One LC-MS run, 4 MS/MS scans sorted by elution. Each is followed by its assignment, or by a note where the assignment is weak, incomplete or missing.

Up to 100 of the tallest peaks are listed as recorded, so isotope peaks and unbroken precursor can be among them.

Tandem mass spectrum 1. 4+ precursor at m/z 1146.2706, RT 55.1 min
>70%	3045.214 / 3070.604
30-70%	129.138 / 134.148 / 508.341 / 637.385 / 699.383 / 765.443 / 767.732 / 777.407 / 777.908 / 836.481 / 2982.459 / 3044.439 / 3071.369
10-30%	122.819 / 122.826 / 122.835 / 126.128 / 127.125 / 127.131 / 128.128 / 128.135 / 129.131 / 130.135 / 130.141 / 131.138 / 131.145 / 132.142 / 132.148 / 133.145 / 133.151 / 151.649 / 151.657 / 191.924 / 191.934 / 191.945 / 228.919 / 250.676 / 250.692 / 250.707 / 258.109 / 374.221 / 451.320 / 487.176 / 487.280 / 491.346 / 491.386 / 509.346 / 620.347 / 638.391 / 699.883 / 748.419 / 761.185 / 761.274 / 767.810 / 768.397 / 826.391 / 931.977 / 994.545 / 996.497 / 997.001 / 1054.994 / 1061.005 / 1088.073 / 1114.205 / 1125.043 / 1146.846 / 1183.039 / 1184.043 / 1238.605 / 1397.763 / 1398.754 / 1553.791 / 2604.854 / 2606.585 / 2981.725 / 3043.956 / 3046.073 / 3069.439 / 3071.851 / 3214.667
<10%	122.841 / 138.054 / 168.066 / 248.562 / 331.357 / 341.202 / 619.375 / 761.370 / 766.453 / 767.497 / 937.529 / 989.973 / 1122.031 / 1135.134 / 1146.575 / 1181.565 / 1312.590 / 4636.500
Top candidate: (+304.21)-K(+304.21)EGGGDSSASS(+79.97)PTEEEQEQGEMSAC(+57.02)SDEGTAQEGK(+304.21), probability 0.70 or (+304.21)-K(+304.21)EGGGDSSAS(+79.97)SPTEEEQEQGEMSAC(+57.02)SDEGTAQEGK(+304.21), probability 0.15
These differ only in where the modification sits.
Protein match: MARCKS-related protein (Marcksl1, P28667)
Organism: Mus musculus
Peak assignments under the best match:
reporter ion: 126.13
reporter ion: 127.13
reporter ion: 127.13
reporter ion: 128.13
reporter ion: 128.14
reporter ion: 129.13
reporter ion: 129.14
reporter ion: 130.14
reporter ion: 130.14
reporter ion: 131.14
reporter ion: 131.15
reporter ion: 132.14
reporter ion: 132.15
reporter ion: 133.15
reporter ion: 133.15
reporter ion: 134.15
y4-H2O^2: 374.22
y1: 451.32
y2: 508.34
y2 isotope: 509.35
y3-H2O: 619.38
b7^2: 620.35
y3: 637.39
y3 isotope: 638.39
b9^2: 699.38
b9^2 isotope: 699.88
y4-NH3: 748.42
y4: 765.44
b11-H3PO4^2: 777.41
b11-H3PO4^2 isotope: 777.91
b11^2: 826.39
y5: 836.48
y6: 937.53
b14^2: 989.97
y7: 994.55
b17^2: 1183.04
y9: 1238.61
b9: 1397.76
b11-H3PO4: 1553.79

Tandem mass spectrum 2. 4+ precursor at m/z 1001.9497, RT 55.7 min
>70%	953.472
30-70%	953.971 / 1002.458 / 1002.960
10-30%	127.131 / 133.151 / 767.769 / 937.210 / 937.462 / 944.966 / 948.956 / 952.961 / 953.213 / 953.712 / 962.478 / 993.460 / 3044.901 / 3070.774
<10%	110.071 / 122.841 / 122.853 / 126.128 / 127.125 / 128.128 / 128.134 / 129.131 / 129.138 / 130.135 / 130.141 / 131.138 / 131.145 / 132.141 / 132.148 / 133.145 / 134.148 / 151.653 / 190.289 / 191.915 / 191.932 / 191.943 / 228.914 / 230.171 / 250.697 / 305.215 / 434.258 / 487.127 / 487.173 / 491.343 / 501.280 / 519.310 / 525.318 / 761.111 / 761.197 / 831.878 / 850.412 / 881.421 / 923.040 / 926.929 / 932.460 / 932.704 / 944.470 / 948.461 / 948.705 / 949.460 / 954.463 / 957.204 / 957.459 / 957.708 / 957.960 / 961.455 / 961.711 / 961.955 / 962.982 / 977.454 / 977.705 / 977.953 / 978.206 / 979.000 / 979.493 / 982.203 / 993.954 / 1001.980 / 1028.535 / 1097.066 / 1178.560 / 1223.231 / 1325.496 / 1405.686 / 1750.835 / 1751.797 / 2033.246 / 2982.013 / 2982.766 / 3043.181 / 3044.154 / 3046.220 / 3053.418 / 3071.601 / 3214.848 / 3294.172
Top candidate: (+304.21)-ETEGEEQAQYM(+15.99)HVGSC(+57.02)QHLSS(+79.97)S(+79.97)AEELRK(+304.21), probability 0.10 or (+304.21)-ETEGEEQAQYM(+15.99)HVGSC(+57.02)QHLS(+79.97)S(+79.97)SAEELRK(+304.21), probability 0.10 or (+304.21)-ETEGEEQAQYM(+15.99)HVGSC(+57.02)QHLS(+79.97)SS(+79.97)AEELRK(+304.21), probability 0.10 or (+304.21)-ETEGEEQAQYM(+15.99)HVGS(+79.97)C(+57.02)QHLS(+79.97)SSAEELRK(+304.21), probability 0.10
These differ only in where the modification sits.
Peak assignments under the best match:
H immonium: 110.07
reporter ion: 126.13
reporter ion: 127.13
reporter ion: 127.13
reporter ion: 128.13
reporter ion: 128.13
reporter ion: 129.13
reporter ion: 129.14
reporter ion: 130.14
reporter ion: 130.14
reporter ion: 131.14
reporter ion: 131.15
reporter ion: 132.14
reporter ion: 132.15
reporter ion: 133.15
reporter ion: 133.15
reporter ion: 134.15
whole tag: 305.22
b1: 434.26
y6^2: 525.32
b5: 850.41
b13^2: 926.93
b6-H2O: 961.46
precursor-H3PO4^4: 977.45
precursor-H3PO4^4 isotope: 977.71
precursor-H3PO4^4 2nd isotope: 977.95
precursor-H3PO4^4 3rd isotope: 978.21
b8: 1178.56

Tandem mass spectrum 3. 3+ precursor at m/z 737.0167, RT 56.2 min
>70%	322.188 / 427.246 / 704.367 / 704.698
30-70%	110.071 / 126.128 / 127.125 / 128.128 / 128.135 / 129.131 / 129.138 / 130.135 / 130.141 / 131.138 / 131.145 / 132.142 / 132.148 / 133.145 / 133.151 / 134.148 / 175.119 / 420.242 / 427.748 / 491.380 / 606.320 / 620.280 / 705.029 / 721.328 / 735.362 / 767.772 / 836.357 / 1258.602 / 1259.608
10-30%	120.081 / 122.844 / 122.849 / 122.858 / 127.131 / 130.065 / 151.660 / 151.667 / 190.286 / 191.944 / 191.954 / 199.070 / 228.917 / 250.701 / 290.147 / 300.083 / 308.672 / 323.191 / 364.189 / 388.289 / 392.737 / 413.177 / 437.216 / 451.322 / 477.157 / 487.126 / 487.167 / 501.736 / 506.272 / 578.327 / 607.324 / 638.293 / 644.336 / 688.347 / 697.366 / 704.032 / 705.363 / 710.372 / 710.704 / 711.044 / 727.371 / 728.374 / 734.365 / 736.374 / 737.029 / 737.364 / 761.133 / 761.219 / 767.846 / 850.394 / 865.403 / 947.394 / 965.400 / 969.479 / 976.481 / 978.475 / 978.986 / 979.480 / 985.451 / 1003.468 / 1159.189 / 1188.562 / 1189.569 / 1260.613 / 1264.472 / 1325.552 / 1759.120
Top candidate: (+304.21)-DSHT(+79.97)PVSVHEEIGDFR, probability 0.99
Mods: a TMTpro tag on the N-terminus and phosphorylation on T4
Share of listed intensity explained: 42%
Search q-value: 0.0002
Protein match: Bromodomain PHD finger transcription factor (Bptf, A2A654)
Organism: Mus musculus
Peak assignments:
H immonium: 110.07
F immonium: 120.08
reporter ion: 126.13
reporter ion: 127.13
reporter ion: 127.13
reporter ion: 128.13
reporter ion: 128.14
reporter ion: 129.13
reporter ion: 129.14
reporter ion: 130.14
reporter ion: 130.14
reporter ion: 131.14
reporter ion: 131.15
reporter ion: 132.14
reporter ion: 132.15
reporter ion: 133.15
reporter ion: 133.15
reporter ion: 134.15
y1: 175.12
y2: 322.19
y2 isotope: 323.19
b4-H3PO4^2: 364.19
b4^2: 413.18
b1: 420.24
y3: 437.22
y8^2: 501.74
b3: 644.34
b10-H3PO4^2: 688.35
b4-H3PO4: 727.37
b4-H3PO4 isotope: 728.37
y13-H3PO4^2: 734.37
y7: 865.40
b6-H2O: 1003.47
y10: 1188.56
b8-H2O: 1189.57

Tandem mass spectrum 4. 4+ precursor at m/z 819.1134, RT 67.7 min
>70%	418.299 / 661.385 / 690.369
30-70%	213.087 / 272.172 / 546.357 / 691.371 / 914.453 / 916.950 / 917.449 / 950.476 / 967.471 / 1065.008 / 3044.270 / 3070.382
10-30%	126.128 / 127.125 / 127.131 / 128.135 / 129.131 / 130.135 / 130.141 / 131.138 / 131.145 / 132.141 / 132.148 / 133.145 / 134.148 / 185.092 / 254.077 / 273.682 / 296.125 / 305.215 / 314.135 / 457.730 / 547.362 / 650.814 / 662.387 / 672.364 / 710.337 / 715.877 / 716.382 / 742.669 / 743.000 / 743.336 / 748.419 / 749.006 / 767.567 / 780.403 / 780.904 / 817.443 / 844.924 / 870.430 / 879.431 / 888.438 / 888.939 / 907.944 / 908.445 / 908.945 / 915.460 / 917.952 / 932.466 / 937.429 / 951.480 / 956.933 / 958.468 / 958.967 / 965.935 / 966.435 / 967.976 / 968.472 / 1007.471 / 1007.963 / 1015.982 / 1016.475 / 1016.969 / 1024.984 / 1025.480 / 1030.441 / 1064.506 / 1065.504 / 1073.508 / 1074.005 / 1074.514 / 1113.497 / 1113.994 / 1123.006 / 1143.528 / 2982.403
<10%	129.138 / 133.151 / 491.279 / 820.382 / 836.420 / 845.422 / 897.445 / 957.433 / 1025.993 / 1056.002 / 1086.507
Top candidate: (+304.21)-LQDSS(+79.97)DPDTGSEEEVSSRLS(+79.97)PPHSPR, probability 0.75 or (+304.21)-LQDSS(+79.97)DPDTGSEEEVSS(+79.97)RLSPPHSPR, probability 0.05 or (+304.21)-LQDSS(+79.97)DPDTGSEEEVS(+79.97)SRLSPPHSPR, probability 0.05
These differ only in where the modification sits.
Protein match: Rho guanine nucleotide exchange factor 2 (Arhgef2, Q60875)
Organism: Mus musculus
Peak assignments under the best match:
reporter ion: 126.13
reporter ion: 127.13
reporter ion: 127.13
reporter ion: 128.14
reporter ion: 129.13
reporter ion: 129.14
reporter ion: 130.14
reporter ion: 130.14
reporter ion: 131.14
reporter ion: 131.15
reporter ion: 132.14
reporter ion: 132.15
reporter ion: 133.15
reporter ion: 133.15
reporter ion: 134.15
internal-SP: 185.09
internal-DP: 213.09
y2: 272.17
internal-PDT-H2O: 296.13
whole tag: 305.22
internal-PDT: 314.14
b1: 418.30
b2: 546.36
b2 isotope: 547.36
y11^2: 650.81
b3: 661.39
b3 isotope: 662.39
y6-H2O: 672.36
y6: 690.37
y6 isotope: 691.37
y13-H3PO4^2: 715.88
y13-H3PO4^2 isotope: 716.38
b4: 748.42
y14-H3PO4^2: 780.40
y14-H3PO4^2 isotope: 780.90
b5-H3PO4: 817.44
y15-H3PO4^2: 844.92
y15-H3PO4^2 isotope: 845.42
y16-H3PO4^2: 888.44
y16-H3PO4^2 isotope: 888.94
y17-H3PO4^2: 916.95
y17-H3PO4^2 isotope: 917.45
y17-H3PO4^2 2nd isotope: 917.95
b6-H3PO4: 932.47
y16^2: 937.43
y17-H2O^2: 956.93
y17-H2O^2 isotope: 957.43
y17^2: 965.94
y17^2 isotope: 966.44
y18-H3PO4^2: 967.47
y18-H3PO4^2 isotope: 967.98
y18-H3PO4^2 2nd isotope: 968.47
y19-H3PO4^2: 1024.98
y19-H3PO4^2 isotope: 1025.48
b6: 1030.44
y20-H3PO4^2: 1073.51
y20-H3PO4^2 isotope: 1074.01
y20-H3PO4^2 2nd isotope: 1074.51
y20-H2O^2: 1113.50
y20-H2O^2 isotope: 1113.99

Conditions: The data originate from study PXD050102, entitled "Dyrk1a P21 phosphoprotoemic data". Sample origin: Mus musculus. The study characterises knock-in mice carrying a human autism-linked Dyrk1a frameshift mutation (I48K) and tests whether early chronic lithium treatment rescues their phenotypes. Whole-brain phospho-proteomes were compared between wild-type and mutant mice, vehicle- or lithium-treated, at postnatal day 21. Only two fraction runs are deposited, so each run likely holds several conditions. Whole brains snap-frozen, trypsin-digested, fractionated by solid-phase extraction; phosphopeptides enriched by site-specific antibody immunoaffinity (protein A beads); LC-MS/MS on Orbitrap Fusion. Cleavage enzyme: trypsin. The measurements used Orbitrap Fusion as the mass spectrometer and HCD for fragmentation.